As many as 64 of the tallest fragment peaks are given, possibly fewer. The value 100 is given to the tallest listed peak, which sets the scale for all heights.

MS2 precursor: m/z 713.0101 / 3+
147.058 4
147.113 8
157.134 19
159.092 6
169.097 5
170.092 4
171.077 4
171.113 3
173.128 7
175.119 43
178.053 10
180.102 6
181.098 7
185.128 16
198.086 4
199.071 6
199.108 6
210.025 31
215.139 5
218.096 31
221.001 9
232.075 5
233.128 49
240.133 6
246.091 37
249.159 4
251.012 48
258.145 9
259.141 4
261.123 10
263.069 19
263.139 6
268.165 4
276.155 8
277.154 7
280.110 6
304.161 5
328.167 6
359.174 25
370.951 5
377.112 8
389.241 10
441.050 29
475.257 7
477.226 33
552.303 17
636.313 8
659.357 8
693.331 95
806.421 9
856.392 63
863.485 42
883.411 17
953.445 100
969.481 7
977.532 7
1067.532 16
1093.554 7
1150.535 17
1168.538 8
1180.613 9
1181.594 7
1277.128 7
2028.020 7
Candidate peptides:
* KLSVAC[+57.0215]FYGGTPYGGQFER: very high, 99%
Molecular formula: C97H141N25O28S; Monoisotopic mass: 2136.0099 Da; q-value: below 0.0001; Measured neutral mass: 2136.008 Da; Order not shown by the fragments: K1-C6, G9-T11, G15-F17
Interpreted peaks: 953.445 is y8, 693.331 is y6, 856.392 is y7, 175.119 is y1, 477.226 is y8++, 1150.535 is y11-H2O, 806.421 is b7, 258.145 is SVA internal, 636.313 is y5, 1168.538 is y11, 659.357 is b6, 969.481 is b8, 240.133 is SVA-H2O internal, 304.161 is y2

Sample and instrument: The sample comes from Homo sapiens. Recorded for this sample: strain: Flp-In T-REx HEK293; material: cell lysate; genotype: stable expression of EGFP-CALCOCO1; treatment: bait: EGFP-CALCOCO1; extract: GFP immunoprecipitate. The proteins had been digested by trypsin. Instrument and fragmentation method: Q Exactive, HCD.